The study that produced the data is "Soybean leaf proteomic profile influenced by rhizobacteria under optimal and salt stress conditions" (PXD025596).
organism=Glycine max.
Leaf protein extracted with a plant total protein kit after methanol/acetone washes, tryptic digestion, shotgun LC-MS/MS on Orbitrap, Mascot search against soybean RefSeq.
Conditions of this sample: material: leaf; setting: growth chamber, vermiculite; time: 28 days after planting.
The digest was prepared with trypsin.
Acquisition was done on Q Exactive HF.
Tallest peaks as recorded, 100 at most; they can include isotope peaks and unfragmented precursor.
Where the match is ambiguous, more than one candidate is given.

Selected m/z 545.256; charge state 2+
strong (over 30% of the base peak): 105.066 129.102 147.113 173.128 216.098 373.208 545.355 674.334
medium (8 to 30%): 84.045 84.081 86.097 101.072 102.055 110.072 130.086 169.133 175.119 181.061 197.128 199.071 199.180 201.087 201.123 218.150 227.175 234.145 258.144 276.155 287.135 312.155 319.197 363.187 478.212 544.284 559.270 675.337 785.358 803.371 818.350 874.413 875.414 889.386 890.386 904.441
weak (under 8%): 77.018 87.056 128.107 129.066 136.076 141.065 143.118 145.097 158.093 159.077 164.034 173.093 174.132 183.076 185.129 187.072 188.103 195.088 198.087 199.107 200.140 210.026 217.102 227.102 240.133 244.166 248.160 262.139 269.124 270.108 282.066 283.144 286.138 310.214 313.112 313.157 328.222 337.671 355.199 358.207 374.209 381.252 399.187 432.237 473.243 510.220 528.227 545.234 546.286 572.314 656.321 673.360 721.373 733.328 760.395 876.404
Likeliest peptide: SQAEPVDSEK
Chance of being right: 99%
Mods: none
Molecular formula: C44H72N12O20
Calculated mass: 1088.4986 Da
Share of listed intensity explained: 43%
Backbone bonds with an ion: 7 of 9
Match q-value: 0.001
Observed mass: 1088.497 Da
Order not fixed by the main ion series: S1-Q2, P5-V6
Fragment assignments:
* 216.098 = b(2)
* 674.334 = y(6)
* 129.102 = y(1)-H2O
* 147.113 = y(1)
* 874.413 = y(8)
* 287.135 = b(3)
* 84.081 = K-NH3 immonium
* 478.212 = y(4)
* 675.337 = y(6) iso1
* 363.187 = y(3)
* 312.155 = int. PVD
* 130.086 = y(1)-NH3
* 199.071 = b(2)-NH3
* 101.072 = Q immonium
* 803.371 = y(7)
* 84.045 = E-H2O immonium
* 875.414 = y(8) iso1
* 102.055 = E immonium
* 559.270 = y(5)-H2O
* 276.155 = y(2)
* 785.358 = y(7)-H2O
* 258.144 = y(2)-H2O
* 528.227 = int. PVDSE
* 217.102 = b(2) iso1
* 270.108 = b(3)-NH3
* 188.103 = a(2)
* 656.321 = y(6)-H2O
* 269.124 = b(3)-H2O
* 198.087 = b(2)-H2O
* 337.671 = y(6)^2
* 313.157 = int. PVD iso1
* 399.187 = int. PVDS